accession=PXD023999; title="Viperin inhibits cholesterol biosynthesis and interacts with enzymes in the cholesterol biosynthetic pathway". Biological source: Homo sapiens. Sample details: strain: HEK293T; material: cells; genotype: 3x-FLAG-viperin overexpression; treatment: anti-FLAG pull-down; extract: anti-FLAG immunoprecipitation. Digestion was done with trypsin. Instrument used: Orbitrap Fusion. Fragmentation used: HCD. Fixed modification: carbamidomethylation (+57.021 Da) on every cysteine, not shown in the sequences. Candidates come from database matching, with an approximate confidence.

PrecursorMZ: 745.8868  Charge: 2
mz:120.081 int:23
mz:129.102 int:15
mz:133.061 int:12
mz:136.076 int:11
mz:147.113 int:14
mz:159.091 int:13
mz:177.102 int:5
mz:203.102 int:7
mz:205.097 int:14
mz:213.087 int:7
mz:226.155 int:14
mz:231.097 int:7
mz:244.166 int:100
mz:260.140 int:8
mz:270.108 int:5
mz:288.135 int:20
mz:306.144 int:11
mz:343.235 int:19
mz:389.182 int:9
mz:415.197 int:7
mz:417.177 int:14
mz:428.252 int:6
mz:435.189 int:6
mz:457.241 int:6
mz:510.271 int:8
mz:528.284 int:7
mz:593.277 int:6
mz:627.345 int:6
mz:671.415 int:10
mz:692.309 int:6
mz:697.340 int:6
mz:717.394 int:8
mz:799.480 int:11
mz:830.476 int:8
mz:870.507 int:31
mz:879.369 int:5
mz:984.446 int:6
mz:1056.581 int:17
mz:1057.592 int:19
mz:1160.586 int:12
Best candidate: FGTEWAQNTIVPK (prob. 99%)
Modified residues: none
Formula: C69H103N17O20
Monoisotopic mass: 1489.7565 Da
Mass error: +1.7 ppm
Share of listed intensity explained: 77%
Bonds covered: 9 of 12
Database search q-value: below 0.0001
Stretches of unproven order: F1-G2, N8-I10
Peak labels: y1 at 147.113, y2 at 244.166, y3 at 343.235, y6 at 671.415, y7 at 799.480, y8 at 870.507, y9 at 1056.581, b2 at 205.097, b3 at 306.144, b4 at 435.189, b6 at 692.309, y1-H2O at 129.102, y2-H2O at 226.155, b3-H2O at 288.135, b4-H2O at 417.177, a2 at 177.102, TE-CO internal at 203.102, TE-H2O internal at 213.087, TE internal at 231.097, AQNT internal at 415.197, NTIV internal at 428.252, QNTI internal at 457.241, Imm-F at 120.081, Imm-W at 159.091, y9 isotope at 1057.592